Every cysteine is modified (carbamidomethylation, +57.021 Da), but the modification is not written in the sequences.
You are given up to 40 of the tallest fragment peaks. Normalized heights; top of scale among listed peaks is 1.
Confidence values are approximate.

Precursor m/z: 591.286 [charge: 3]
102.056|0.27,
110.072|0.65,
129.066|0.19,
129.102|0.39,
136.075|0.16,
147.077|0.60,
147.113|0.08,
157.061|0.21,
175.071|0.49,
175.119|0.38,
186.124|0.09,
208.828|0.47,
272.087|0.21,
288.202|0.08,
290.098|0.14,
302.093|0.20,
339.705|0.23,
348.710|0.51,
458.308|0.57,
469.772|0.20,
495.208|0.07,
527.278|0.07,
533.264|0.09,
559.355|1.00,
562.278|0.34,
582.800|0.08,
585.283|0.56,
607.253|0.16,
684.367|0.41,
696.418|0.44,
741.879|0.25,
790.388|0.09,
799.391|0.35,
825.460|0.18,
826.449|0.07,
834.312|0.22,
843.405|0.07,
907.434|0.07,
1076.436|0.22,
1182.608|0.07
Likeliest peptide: SSDDGKEDIEHTGILR
Chance of being right: 0.99
PTMs: none; Calculated mass: 1770.8384 Da; Matched intensity: 83%; Backbone bonds with an ion: 12 of 15
Fragment ions:
  559.355 y5
  110.072 immonium H
  147.077 a2
  458.308 y4
  585.283 precursor-18^3
  348.710 y6^2
  175.071 b2
  696.418 y6
  684.367 y12^2
  175.119 y1
  799.391 y14^2
  562.278 y15^3
  102.056 immonium E
  741.879 y13^2
  339.705 y6-18^2
  834.312 b8
  1076.436 b10
  272.087 b3-18
  157.061 b2-18
  469.772 y8^2
  825.460 y7
  607.253 b11^2
  290.098 b3
  186.124 int. GK
  790.388 y14-18^2
  533.264 y14^3
  288.202 y2
  582.800 y10-18^2
  1182.608 y10

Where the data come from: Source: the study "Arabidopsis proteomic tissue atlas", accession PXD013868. The origin of the sample is Arabidopsis thaliana. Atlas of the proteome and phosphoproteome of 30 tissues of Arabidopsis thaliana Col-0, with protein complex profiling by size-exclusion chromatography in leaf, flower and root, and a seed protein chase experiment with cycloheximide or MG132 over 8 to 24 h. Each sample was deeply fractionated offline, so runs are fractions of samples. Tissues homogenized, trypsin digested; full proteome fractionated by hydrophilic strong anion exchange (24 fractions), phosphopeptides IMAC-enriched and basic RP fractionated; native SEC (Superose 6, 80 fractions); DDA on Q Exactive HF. Conditions of this sample: strain: Columbia-0; genotype: wild type. Proteins were cut into peptides with trypsin. These are HCD spectra acquired on Q Exactive HF.